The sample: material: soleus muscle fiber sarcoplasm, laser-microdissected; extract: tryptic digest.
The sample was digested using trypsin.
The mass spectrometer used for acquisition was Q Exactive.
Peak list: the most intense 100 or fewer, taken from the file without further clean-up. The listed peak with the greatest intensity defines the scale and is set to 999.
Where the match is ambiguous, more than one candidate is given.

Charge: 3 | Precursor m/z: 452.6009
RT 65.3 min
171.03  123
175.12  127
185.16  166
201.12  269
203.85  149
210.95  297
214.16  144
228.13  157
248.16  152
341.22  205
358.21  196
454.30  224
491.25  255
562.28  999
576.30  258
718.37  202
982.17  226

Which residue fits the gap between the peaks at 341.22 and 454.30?
Difference 113.08, in line with leucine or isoleucine (L/I) (residue mass 113.08).

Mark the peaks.
185.16: a2
228.13: int(VQ)
248.16: y2
341.22: b3
358.21: y3-H2O
454.30: b4
491.25: y4
562.28: y5
718.37: y7

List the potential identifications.
IVQLLAGVADQTK [0.99]

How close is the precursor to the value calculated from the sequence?
Since the calculated m/z is 452.6013, the error works out to -0.8 ppm.

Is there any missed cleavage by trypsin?
Zero missed sites.